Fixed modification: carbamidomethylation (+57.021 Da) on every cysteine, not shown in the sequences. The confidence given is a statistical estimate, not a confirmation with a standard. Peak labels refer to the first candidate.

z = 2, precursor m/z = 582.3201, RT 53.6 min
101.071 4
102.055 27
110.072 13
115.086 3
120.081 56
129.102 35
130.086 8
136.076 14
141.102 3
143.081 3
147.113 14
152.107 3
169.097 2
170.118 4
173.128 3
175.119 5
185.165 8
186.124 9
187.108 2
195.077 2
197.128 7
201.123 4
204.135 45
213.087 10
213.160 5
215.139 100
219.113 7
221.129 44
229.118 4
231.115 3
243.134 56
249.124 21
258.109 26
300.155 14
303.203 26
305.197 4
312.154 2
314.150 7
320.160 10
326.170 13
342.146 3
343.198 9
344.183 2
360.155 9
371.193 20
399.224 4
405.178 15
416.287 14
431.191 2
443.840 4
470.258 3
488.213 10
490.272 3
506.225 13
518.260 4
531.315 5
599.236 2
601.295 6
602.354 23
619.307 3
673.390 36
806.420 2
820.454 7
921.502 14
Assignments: 147.113 is y(1), 204.135 is y(2), 303.203 is y(3), 416.287 is y(4), 531.315 is y(5), 602.354 is y(6), 673.390 is y(7), 820.454 is y(8), 921.502 is y(9), 243.134 is b(2), 344.183 is b(3), 129.102 is y(1)-H2O, 130.086 is y(1)-NH3, 186.124 is y(2)-H2O, 187.108 is y(2)-NH3, 326.170 is b(3)-H2O, 215.139 is a(2), 115.086 is AA-CO internal, 143.081 is AA internal, 185.165 is LV-CO internal, 201.123 is DL-CO internal, 213.160 is LV internal, 219.113 is FA internal, 221.129 is TF-CO internal, 229.118 is DL internal, 231.115 is TF-H2O internal, 249.124 is TF internal, 258.109 is AAD internal, 300.155 is ADL internal, 320.160 is TFA internal, 371.193 is AADL internal, 399.224 is ADLV internal, 405.178 is FAAD internal, 102.055 is imm. E, 120.081 is imm. F
Rank 1: LETFAADLVGK - confident
Modifications: none
Elemental formula: C53H86N12O17
Theoretical neutral mass: 1162.6234 Da
Intensity explained: 82%
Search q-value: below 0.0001
Residues the ladder does not order: L1-E2

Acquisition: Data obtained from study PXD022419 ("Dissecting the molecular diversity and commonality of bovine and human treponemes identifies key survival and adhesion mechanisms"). Recorded for this sample: material: cell pellet. Digestion of the proteins employed trypsin. Acquisition was done on Q Exactive.